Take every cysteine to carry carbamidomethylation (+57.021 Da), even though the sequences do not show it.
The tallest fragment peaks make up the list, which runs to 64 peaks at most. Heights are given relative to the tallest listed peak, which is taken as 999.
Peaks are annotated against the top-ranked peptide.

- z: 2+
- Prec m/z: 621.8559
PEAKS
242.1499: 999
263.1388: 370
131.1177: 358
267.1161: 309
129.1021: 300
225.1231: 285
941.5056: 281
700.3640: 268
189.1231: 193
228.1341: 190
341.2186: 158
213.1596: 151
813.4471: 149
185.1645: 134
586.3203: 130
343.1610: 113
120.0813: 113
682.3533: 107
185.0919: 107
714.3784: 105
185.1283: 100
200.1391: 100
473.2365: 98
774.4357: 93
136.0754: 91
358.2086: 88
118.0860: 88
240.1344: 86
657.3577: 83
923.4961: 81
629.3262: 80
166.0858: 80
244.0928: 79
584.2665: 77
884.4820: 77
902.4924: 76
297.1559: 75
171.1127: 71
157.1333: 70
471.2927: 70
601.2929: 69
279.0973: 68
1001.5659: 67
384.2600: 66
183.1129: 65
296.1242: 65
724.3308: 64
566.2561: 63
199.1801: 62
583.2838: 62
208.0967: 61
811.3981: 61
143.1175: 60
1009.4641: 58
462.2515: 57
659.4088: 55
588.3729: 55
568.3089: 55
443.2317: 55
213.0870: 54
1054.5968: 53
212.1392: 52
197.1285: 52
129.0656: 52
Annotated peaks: 118.09 [y(1) +V]; 189.12 [y(2) +A]; 588.37 [y(6)]; 659.41 [y(7) +A]; 774.44 [y(8) +D]; 902.49 [y(9) +Q]; 1001.57 [y(10) +V]; 242.15 [b(2) +LQ]; 341.22 [b(3) +V]; 941.51 [b(9)]; 1054.60 [b(10) +I]; 171.11 [y(2)-18]; 884.48 [y(9)-18]; 443.23 [y(9)-17^2+]; 225.12 [b(2)-17]; 923.50 [b(9)-18]; 462.25 [b(9)-18^2+]; 343.16 [int. VQD]; 358.21 [int. ASKA]; 384.26 [int. KAIA]
Best hit: LQVQDASKAIAV (prob. 99%)
Chemical formula: C54H95N15O18
Calculated monoisotopic mass: 1241.6980 Da
Mass error: -0.6 ppm
Explained intensity: 38%
Bond coverage: 8 of 11
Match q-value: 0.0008

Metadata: Sampled organism(s): Caenorhabditis elegans. Experimental condition: strain: syp-4::ha(ie29); gfp::cosa-1(meIs8); genotype: HA-tagged SYP-4, GFP-tagged COSA-1; material: meiotic nuclei from germline; time: young adult (48 hours after L1); medium: peptone-enriched nematode growth medium with E. coli OP50; treatment: bait: anti-HA antibody (SYP-4::HA); extract: anti-HA immunoprecipitation, in-gel digestion. The digest was prepared with chymotrypsin.